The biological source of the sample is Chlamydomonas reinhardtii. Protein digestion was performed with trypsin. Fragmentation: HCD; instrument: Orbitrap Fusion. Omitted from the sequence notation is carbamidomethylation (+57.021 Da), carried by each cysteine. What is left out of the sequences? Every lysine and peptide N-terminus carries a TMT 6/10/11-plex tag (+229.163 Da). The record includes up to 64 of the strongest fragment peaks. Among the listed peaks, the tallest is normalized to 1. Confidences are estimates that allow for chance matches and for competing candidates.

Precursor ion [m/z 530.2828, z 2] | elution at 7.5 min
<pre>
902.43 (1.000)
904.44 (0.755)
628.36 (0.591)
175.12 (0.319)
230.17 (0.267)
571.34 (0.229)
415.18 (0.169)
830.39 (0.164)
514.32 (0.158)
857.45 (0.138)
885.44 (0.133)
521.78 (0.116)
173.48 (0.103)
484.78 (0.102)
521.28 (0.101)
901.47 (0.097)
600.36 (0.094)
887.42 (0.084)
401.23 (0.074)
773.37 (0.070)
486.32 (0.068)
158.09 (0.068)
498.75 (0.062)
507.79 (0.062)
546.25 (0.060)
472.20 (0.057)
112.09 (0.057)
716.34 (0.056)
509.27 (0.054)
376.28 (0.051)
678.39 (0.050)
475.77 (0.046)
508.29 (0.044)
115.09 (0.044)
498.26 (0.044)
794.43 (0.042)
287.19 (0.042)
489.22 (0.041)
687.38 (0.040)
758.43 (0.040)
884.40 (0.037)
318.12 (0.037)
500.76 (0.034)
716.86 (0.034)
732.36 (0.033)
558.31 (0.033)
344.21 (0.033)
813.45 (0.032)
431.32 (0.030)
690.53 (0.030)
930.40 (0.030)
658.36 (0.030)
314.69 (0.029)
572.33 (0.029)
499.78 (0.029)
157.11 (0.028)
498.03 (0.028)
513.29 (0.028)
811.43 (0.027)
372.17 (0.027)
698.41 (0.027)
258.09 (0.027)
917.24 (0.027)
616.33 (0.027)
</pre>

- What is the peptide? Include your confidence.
  GGGLGGPCR (almost certain)

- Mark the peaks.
  y1 +R 175.12, y4 +GPC 489.22, y5 +G 546.25, y7 +GL 716.34, y8 +G 773.37, b1 +G 287.19, b2 +G 344.21, b3 +G 401.23, b4 +L 514.32, b5 +G 571.34, b6 +G 628.36, b8 +PC 885.44, y1-H2O 157.11, y1-NH3 158.09, y2-NH3 318.12, y3-NH3 415.18, y4-NH3 472.20, a4 486.32, a6 600.36, a8 857.45, precursor-H2O^2 521.28, Imm-R-NH3 112.09, tag ion 230.17, precursor-H2O^2 M+1 521.78

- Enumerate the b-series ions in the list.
  b1, b2, b3, b4, b5, b6 and b8.

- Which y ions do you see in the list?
  y1, y4, y5, y7 and y8.

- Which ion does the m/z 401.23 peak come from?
  What appears at m/z 401.23 is b3, namely the first 3 residues (GGG), charge 1+.

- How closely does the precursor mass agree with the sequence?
  Compared with the calculated m/z (530.2820), the error amounts to +1.6 ppm.